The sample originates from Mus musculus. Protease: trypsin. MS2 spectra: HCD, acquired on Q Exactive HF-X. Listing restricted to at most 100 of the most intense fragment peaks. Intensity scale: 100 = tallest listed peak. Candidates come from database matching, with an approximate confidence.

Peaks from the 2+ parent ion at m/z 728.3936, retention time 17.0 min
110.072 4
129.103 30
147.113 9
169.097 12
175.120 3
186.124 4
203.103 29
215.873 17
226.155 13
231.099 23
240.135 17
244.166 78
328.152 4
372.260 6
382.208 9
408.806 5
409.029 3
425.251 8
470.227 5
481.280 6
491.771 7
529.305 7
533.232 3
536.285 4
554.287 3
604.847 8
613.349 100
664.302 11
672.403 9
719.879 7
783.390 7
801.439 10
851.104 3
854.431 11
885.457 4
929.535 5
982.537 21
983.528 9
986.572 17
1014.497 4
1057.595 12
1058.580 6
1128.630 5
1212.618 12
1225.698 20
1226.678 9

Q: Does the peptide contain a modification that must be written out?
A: No, none to report.

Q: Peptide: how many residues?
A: 15 residues long.

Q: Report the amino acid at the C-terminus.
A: K (lysine).

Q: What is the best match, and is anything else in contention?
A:
#1 TEPAAGKETGAAKPK | very strong

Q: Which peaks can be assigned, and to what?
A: 147.113 y1 | 244.166 y2 | 372.260 y3 | 672.403 y7 | 801.439 y8 | 929.535 y9 | 986.572 y10 | 1057.595 y11 | 529.305 y11^2 | 1128.630 y12 | 1225.698 y13 | 613.349 y13^2 | 231.099 b2 | 328.152 b3 | 470.227 b5 | 1212.618 b13 | 129.103 y1-H2O | 226.155 y2-H2O | 604.847 y13-NH3^2 | 203.103 a2 | 719.879 precursor-NH3^2 | 169.097 int PA | 186.124 int GK | 240.135 int PAA | 425.251 int PAAGK

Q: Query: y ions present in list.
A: y1, y2, y3, y7, y8, y9, y10, y11, y12 and y13.

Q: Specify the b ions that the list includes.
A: b2, b3, b5 and b13.

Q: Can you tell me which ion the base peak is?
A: m/z 613.349 represents y13^2, namely the last 13 residues (PAAGKETGAAKPK), charge 2+.

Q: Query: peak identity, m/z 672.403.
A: At m/z 672.403: y7, corresponding to the last 7 residues (TGAAKPK), charge 1+.